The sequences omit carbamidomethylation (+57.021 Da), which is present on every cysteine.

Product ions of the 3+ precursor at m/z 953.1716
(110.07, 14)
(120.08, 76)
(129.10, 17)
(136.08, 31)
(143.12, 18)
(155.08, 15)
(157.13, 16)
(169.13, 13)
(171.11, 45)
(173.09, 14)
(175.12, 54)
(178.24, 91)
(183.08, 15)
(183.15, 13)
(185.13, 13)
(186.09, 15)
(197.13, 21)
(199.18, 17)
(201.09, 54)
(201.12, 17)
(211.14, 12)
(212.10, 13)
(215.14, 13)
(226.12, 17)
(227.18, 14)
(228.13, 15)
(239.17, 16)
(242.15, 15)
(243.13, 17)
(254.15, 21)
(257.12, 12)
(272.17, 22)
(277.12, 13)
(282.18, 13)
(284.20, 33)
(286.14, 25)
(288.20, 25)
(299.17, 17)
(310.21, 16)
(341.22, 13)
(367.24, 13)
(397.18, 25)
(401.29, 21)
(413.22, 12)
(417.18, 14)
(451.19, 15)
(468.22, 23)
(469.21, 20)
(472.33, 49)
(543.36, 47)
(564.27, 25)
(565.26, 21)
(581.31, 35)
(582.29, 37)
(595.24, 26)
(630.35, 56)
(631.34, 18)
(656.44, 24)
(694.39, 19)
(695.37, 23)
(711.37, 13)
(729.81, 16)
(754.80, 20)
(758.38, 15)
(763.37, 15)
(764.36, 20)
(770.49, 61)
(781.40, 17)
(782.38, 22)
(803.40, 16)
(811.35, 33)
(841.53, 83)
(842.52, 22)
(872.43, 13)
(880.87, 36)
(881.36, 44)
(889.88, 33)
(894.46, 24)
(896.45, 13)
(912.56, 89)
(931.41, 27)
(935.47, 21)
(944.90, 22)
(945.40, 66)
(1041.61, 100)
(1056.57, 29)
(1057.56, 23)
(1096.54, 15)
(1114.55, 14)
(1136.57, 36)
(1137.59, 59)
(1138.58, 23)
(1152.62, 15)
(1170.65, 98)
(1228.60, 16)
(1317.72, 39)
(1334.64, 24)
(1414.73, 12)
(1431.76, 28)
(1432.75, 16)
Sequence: EAIPNGQAIISGGFANFEEAANLAALLR [high, 99%]
PTMs: none
Molecular formula: C127H201N35O40
Cleavages seen: 17 of 27
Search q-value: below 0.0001
Precursor neutral mass: 2856.493 Da
Residues whose order the peaks leave open: E1-A2, I3-G6, Q7-A8, I10-A15
Assigned peaks: 120.08 is Imm-F, 173.09 is a2+, 175.12 is y1+, 183.08 is b2-H2O+, 201.09 is b2+, 257.12 is internal-GQA, 288.20 is y2+, 299.17 is internal-ANL, 397.18 is internal-PNGQ, 401.29 is y3+, 468.22 is internal-PNGQA, 472.33 is y4+, 543.36 is y5+, 565.26 is b6-NH3+, 582.29 is b6+, 656.44 is y6+, 763.37 is b8-H2O+, 764.36 is b8-NH3+, 770.49 is y7+, 781.40 is b8+, 841.53 is y8+, 894.46 is b9+, 912.56 is y9+, 1041.61 is y10+, 1170.65 is y11+, 1317.72 is y12+, 1414.73 is y13-NH3+, 1431.76 is y13+

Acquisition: The biological material was derived from Moorella thermoacetica ATCC 39073. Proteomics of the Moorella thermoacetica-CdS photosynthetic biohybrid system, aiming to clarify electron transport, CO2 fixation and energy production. Sample details: strain: ATCC 39073. Digestion: trypsin. Fragmentation: HCD; instrument: Orbitrap Fusion Lumos.